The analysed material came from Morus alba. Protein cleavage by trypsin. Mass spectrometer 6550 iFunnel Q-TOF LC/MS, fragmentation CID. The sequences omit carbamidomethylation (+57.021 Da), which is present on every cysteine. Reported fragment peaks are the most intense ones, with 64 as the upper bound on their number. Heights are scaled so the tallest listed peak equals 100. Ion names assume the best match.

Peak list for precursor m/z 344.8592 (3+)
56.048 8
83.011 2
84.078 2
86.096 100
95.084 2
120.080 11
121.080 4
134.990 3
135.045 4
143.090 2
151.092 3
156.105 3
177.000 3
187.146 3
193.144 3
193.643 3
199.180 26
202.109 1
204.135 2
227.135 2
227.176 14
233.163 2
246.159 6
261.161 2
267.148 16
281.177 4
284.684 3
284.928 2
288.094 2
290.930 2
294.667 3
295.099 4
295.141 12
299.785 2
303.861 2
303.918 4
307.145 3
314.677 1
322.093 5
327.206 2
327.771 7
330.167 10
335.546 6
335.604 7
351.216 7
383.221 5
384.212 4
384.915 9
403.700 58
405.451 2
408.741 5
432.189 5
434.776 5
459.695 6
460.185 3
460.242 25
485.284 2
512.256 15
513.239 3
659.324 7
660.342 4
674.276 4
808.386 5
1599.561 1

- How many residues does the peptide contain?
  Residue count: 8.

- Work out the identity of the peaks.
  246.159: y2 +AR
383.221: y3 +H
512.256: y4 +E
659.324: y5 +F
330.167: y5 2+
403.700: y6 2+ +F
460.242: y7 2+ +L
227.176: b2 +LL
199.180: a2
233.163: internal LF-CO
261.161: internal LF
86.096: immonium L/I
120.080: immonium F

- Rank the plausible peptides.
  LLFFEHAR (99%)